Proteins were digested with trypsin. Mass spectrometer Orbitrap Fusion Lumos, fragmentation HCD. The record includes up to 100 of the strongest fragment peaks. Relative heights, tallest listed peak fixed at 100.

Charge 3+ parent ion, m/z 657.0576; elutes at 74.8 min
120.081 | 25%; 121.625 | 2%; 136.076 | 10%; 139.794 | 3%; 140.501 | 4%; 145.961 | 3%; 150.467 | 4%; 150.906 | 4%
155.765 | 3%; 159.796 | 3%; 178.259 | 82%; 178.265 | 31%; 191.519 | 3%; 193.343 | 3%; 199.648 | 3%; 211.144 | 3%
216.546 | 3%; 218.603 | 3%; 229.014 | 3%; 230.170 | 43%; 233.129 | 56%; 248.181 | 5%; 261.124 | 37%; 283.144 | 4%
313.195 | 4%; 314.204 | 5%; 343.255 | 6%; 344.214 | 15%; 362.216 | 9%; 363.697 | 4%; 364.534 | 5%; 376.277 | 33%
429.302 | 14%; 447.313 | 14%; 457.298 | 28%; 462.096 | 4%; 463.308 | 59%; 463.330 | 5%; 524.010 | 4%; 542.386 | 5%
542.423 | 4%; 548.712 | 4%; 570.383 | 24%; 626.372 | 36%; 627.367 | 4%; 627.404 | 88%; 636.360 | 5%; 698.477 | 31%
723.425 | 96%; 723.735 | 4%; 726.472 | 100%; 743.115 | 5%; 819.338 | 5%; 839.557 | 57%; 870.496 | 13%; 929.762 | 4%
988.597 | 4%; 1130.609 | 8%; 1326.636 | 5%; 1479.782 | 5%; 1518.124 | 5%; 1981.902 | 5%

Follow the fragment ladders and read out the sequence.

The precursor m/z of 657.0576 at charge 3+ translates to a neutral mass of 1968.151 Da.

Start at 19.018 (water plus a proton) and follow the y series from the C-terminus:
y1 376.277: +357.259 = K(+229.16)
y2 463.308: +87.031 = S
y3 626.372: +163.064 = Y
y4 723.425: +97.053 = P
y5 870.496: +147.071 = F
y7 1130.609: +260.113 = a gap consistent with L/I + M(+15.99), or P + Y
Subtract the last y ion from the whole peptide (MH+): 838.55 = a gap, left open

The b series goes from the N-terminus, and its starting value is a proton (1.007):
b1 344.214: +343.207 = N with the terminal +229.16
b2 457.298: +113.084 = L/I
b3 570.383: +113.085 = L/I
b4 627.404: +57.021 = G
b5 726.472: +99.068 = V
b6 839.557: +113.085 = L/I

These steps get as far as [+229.1629]-NLLGVL<260.113>FPYSK[+229.1629], leaving the gaps open. L is written for L/I.

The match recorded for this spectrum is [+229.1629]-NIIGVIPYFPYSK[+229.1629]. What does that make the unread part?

PY accounts for the 260.113 gap (calc. 260.116).
Whole peptide: calculated 1968.149 Da, measured 1968.151.

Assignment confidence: almost certain
Fragment annotation: {"immonium F": 120.08, "immonium Y": 136.08, "IP internal": 211.14, "intact tag": 230.17, "PY-CO internal": 233.13, "PY internal": 261.12, "b1": 344.21, "y4²⁺": 362.22, "y1": 376.28, "a2": 429.30, "b2": 457.30, "y2": 463.31, "a3": 542.39, "b3": 570.38, "y3": 626.37, "b4": 627.40, "a5": 698.48, "y4": 723.43, "b5": 726.47, "b6": 839.56, "y5": 870.50, "y7": 1130.61}